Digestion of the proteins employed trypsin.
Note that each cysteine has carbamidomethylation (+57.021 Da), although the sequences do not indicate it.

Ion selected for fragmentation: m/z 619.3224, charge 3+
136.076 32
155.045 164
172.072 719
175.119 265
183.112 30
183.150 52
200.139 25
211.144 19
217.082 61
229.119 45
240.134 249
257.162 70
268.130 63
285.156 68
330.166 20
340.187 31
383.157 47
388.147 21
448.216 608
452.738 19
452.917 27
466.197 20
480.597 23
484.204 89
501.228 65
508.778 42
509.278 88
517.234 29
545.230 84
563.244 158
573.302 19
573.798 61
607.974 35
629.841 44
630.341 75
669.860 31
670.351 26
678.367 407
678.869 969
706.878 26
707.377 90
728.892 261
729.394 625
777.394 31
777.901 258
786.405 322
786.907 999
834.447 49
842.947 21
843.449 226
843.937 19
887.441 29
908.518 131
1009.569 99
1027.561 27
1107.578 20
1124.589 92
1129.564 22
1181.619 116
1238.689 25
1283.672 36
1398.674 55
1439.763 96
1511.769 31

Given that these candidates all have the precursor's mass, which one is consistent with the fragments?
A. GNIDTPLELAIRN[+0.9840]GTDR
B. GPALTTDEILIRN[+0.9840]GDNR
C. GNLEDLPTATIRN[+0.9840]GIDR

Candidate A: GNIDTPLELAIRN[+0.9840]GTDR. Ion matches (b and y): 13 for A, 1 for B and 6 for C.

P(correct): 98%
Fragment annotation:
| m/z | ion |
|---|---|
| 155.045 | b2-NH3+ |
| 172.072 | b2+ |
| 175.119 | y1+ |
| 183.150 | internal PL-CO |
| 211.144 | internal PL |
| 217.082 | internal DT |
| 229.119 | internal ID |
| 257.162 | a3+ |
| 268.130 | b3-NH3+ |
| 285.156 | b3+ |
| 330.166 | internal IDT |
| 340.187 | internal PLE |
| 383.157 | b4-NH3+ |
| 448.216 | y4+ |
| 484.204 | b5-NH3+ |
| 501.228 | b5+ |
| 508.778 | y9++ |
| 545.230 | y5-H2O+ |
| 563.244 | y5+ |
| 573.302 | y10++ |
| 629.841 | y11++ |
| 669.860 | y12-NH3++ |
| 678.367 | y12++ |
| 728.892 | y13++ |
| 777.394 | y14-H2O++ |
| 786.405 | y14++ |
| 842.947 | y15++ |